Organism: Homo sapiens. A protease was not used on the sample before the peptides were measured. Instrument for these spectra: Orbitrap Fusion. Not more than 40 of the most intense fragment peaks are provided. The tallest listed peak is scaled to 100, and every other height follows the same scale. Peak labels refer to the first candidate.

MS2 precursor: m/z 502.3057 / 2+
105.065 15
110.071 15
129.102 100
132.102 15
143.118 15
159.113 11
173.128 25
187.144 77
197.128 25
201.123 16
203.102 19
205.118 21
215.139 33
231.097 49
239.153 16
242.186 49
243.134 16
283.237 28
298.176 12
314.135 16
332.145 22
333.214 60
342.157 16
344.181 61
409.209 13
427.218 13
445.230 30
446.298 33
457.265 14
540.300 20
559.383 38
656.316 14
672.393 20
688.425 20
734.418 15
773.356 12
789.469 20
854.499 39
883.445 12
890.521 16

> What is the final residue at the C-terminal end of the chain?
V (valine).

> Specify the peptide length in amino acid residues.
9 residues in total.

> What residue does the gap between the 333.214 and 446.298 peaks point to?
The residue matching the gap of 113.084 is leucine or isoleucine (L/I), residue mass 113.084.

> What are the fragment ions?
205.118 is y2; 333.214 is y3; 446.298 is y4; 559.383 is y5; 688.425 is y6; 789.469 is y7; 890.521 is y8; 215.139 is b2; 445.230 is b4; 197.128 is b2-H2O; 298.176 is b3-H2O; 427.218 is b4-H2O; 540.300 is b5-H2O; 187.144 is a2; 314.135 is internal TTE-H2O; 332.145 is internal TTE; 344.181 is internal TEI; 457.265 is internal TEIL

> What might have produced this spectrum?
ITTEILKSV (firm, 99%)

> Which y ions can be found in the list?
y2, y3, y4, y5, y6, y7 and y8.

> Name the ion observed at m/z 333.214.
The m/z 333.214 peak is y3, meaning the last 3 residues (KSV), charge 1+.

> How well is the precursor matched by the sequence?
Theoretical m/z 502.3053; mass error +0.7 ppm.